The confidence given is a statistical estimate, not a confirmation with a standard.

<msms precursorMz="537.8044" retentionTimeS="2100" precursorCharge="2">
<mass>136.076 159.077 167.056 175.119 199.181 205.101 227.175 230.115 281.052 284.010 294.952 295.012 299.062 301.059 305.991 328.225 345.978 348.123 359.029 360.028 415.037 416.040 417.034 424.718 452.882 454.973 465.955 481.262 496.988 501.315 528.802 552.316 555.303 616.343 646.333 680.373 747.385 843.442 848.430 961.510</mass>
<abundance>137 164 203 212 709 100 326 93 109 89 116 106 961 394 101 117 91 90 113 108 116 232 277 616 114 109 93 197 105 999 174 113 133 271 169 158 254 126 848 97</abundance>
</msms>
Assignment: LLTMDPTKR
Reliability: confident, 99%
Other candidates: none
Mods: none
Chemical formula: C46H83N13O14S
Mass error: +3.7 ppm
Intensity explained: 51%
Bond coverage: 6 of 8
Organism: Homo sapiens
Assigned peaks: 175.119: y1+, 199.181: a2+, 227.175: b2+, 328.225: b3+, 348.123: internal TMD, 424.718: y7++, 481.262: y8++, 501.315: y4+, 528.802: precursor-H2O++, 616.343: y5+, 747.385: y6+, 848.430: y7+, 961.510: y8+

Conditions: Sample species: Homo sapiens. The proteins underwent trypsin digestion. MS/MS fragmentation: HCD.